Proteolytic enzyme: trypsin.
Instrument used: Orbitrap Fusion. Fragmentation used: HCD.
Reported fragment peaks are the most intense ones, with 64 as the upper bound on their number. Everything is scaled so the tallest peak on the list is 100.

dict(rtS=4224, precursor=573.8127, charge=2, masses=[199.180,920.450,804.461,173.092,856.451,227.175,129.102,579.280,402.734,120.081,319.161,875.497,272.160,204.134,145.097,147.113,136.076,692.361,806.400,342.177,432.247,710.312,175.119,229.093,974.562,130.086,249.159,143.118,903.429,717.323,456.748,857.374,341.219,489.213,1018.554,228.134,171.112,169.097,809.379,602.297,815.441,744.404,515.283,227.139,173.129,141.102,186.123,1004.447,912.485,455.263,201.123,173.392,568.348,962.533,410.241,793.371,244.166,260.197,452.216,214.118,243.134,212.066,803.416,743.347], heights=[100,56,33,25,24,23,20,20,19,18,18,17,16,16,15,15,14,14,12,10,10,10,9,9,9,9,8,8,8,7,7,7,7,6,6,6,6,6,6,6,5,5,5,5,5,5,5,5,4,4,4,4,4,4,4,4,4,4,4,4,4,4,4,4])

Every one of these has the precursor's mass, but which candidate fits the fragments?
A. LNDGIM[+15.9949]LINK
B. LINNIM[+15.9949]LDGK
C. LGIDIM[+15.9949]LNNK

Answer: B

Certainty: 99%
What each peak is:
129.102,y1-H2O+
130.086,y1-NH3+
147.113,y1+
186.123,y2-H2O+
199.180,a2+
204.134,y2+
227.175,b2+
228.134,int IN
229.093,int NN
319.161,y3+
341.219,b3+
342.177,int INN
432.247,y4+
452.216,y8-NH3++
455.263,b4+
489.213,int NNIM[+15.9949]
515.283,y5-CH4SO+
568.348,b5+
579.280,y5+
692.361,y6+
806.400,y7+
856.451,y8-CH4SO+
903.429,y8-NH3+
920.450,y8+